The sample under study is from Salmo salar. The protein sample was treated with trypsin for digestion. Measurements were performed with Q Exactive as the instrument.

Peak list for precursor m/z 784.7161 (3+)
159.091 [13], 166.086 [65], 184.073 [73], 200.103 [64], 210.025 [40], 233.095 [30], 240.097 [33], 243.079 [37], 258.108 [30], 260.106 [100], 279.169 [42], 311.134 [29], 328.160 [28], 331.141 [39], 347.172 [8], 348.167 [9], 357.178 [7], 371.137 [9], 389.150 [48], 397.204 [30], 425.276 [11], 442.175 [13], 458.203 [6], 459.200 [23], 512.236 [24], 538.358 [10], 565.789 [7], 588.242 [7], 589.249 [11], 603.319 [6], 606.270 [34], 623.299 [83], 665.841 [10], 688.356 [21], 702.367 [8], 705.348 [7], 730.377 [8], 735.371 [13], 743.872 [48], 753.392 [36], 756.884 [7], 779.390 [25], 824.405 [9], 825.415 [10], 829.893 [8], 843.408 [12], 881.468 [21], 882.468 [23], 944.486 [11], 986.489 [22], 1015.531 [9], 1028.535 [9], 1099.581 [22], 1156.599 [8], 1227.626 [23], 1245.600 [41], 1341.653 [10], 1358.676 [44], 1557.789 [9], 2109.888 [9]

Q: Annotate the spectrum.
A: y(1) +F (166.086), y(2) +L (279.169), b(2) +MQ (260.106), b(3) +A (331.141), b(4) +Q (459.200), b(5) +F (606.270), b(8) +KPL (944.486), b(9) +A (1015.531), b(10)++ +D (565.789), b(11) +D (1245.600), b(11)++ (623.299), b(12) +L (1358.676), b(13)++ +Q (743.872), b(14) +A (1557.789), b(14)++ (779.390), b(15)++ +Q (843.408), b(2)-NH3 (243.079), b(4)-NH3 (442.175), b(5)-NH3 (589.249), b(12)-NH3 (1341.653), int. QA (200.103), int. EQ-H2O (240.097), int. EQ (258.108), int. QAQ (328.160), int. AQF (347.172), int. DLQ (357.178), int. QME-H2O (371.137), int. QME (389.150), int. PLAD (397.204), int. PLADD (512.236)

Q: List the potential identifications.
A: MQAQFKPLADDLQAQMEQLF (near certain)